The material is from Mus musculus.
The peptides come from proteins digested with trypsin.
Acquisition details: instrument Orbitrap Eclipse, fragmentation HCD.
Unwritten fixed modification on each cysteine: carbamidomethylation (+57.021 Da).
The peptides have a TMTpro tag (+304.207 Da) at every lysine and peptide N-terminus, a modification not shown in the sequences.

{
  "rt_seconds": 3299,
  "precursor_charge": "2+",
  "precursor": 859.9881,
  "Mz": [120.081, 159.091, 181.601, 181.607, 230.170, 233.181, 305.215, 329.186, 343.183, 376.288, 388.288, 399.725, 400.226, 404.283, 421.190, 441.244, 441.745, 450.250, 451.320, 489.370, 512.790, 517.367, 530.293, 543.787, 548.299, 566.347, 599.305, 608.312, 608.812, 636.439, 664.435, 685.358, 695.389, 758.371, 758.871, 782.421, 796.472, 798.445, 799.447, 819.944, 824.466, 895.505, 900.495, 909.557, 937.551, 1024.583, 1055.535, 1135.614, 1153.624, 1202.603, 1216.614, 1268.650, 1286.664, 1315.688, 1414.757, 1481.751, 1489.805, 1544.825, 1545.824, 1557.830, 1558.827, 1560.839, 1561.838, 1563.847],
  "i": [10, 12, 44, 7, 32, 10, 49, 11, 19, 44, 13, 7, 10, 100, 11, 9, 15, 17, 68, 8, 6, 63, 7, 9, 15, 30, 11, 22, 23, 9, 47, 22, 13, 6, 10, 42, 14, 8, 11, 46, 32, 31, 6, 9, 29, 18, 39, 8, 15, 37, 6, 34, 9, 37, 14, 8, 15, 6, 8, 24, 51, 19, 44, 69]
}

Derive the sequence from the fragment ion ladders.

The precursor, m/z 859.9881 with charge state 2+, has neutral mass 1717.962 Da.

y series, C-terminal end first, starting from the mass of water plus a proton (19.018):
y1 451.320: +432.302 = K(+304.21)
y2 566.347: +115.027 = D
y3 695.389: +129.042 = E
y4 782.421: +87.032 = S
y5 895.505: +113.084 = L/I
y6 1055.535: +160.030 = C(+57.02)
y7 1202.603: +147.068 = F
y8 1315.688: +113.085 = L/I
Last y -> MH+ (whole peptide): 403.28 = V with the terminal +304.21

b ladder (N-terminus first), start = proton (1.007):
b1 404.283: +403.276 = V with the terminal +304.21
b2 517.367: +113.084 = L/I
b3 664.435: +147.068 = F
b4 824.466: +160.031 = C(+57.02)
b5 937.551: +113.085 = L/I
b6 1024.583: +87.032 = S
b7 1153.624: +129.041 = E
b8 1268.650: +115.026 = D
Delta (MH+ - H2O - last b): 432.31 = K(+304.21)

For the matched peptide, VLFCLSEDK, the calculated mass is 1717.957 Da. The masses do not tell L from I, so that choice is not read from the ladders.

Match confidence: 99%
Peak identities: 451.320 y1, 566.347 y2, 695.389 y3, 782.421 y4, 895.505 y5, 1055.535 y6, 1202.603 y7, 1315.688 y8, 404.283 b1, 517.367 b2, 664.435 b3, 824.466 b4, 937.551 b5, 1024.583 b6, 1153.624 b7, 1268.650 b8, 1135.614 b7-H2O, 376.288 a1, 489.370 a2, 636.439 a3, 796.472 a4, 909.557 a5, 421.190 int(LFC), 120.081 imm F, 305.215 whole tag